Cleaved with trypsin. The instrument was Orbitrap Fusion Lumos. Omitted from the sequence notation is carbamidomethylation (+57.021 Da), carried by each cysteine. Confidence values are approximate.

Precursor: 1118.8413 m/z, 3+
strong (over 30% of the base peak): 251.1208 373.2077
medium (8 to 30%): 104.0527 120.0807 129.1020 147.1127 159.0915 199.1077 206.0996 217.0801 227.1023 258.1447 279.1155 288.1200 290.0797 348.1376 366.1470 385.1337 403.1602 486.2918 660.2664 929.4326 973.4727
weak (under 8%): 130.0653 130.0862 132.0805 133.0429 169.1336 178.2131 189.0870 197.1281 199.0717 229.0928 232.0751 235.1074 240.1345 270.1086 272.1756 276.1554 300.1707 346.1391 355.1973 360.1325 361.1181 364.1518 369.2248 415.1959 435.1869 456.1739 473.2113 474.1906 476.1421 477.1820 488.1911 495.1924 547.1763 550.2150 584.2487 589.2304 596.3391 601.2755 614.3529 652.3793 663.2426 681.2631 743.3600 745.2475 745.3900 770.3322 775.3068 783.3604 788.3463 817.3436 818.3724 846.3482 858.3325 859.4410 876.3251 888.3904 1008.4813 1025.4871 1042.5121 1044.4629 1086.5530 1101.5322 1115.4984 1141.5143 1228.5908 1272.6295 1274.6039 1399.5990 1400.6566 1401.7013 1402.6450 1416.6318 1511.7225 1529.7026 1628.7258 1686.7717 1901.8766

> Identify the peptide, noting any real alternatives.
MFSEADACELWIDEKEQWLNNMQIPEK
Conf.: secure
Runners-up: nothing close

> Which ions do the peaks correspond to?
104.0527 [Imm-M]; 120.0807 [Imm-F]; 129.1020 [y1-H2O]; 130.0862 [y1-NH3]; 133.0429 [Imm-C(cam)]; 147.1127 [y1]; 159.0915 [Imm-W]; 189.0870 [int. SE-CO]; 199.0717 [int. SE-H2O]; 199.1077 [int. PE-CO]; 217.0801 [int. SE]; 227.1023 [int. PE]; 229.0928 [int. NN]; 232.0751 [int. AC]; 235.1074 [int. FS]; 251.1208 [a2]; 258.1447 [y2-H2O]; 270.1086 [int. SEA-H2O]; 272.1756 [int. LW-CO]; 276.1554 [y2]; 279.1155 [b2]; 288.1200 [int. SEA]; 290.0797 [int. CE]; 300.1707 [int. LW]; 346.1391 [int. FSE-H2O]; 348.1376 [b3-H2O]; 355.1973 [y3-H2O]; 360.1325 [int. NNM]; 361.1181 [int. ACE]; 364.1518 [int. FSE]; 366.1470 [b3]; 373.2077 [y3]; 415.1959 [int. WID]; 435.1869 [int. FSEA]; 476.1421 [int. DACE]; 477.1820 [b4-H2O]; 486.2918 [y4]; 488.1911 [int. NNMQ]; 495.1924 [b4]; 596.3391 [y5-H2O]; 614.3529 [y5]; 663.2426 [b6-H2O]; 681.2631 [b6]; 745.3900 [y6]; 859.4410 [y7]; 973.4727 [y8]; 1086.5530 [y9]; 1272.6295 [y10]; 1511.7225 [y12-H2O]; 1529.7026 [y25-H2O^2]; 1901.8766 [y15]

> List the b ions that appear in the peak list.
b2, b3, b4 and b6.

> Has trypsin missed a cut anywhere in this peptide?
Count: 1. Location: after K15.

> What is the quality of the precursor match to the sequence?
Calculated m/z 1118.8420 implies an error of -0.7 ppm.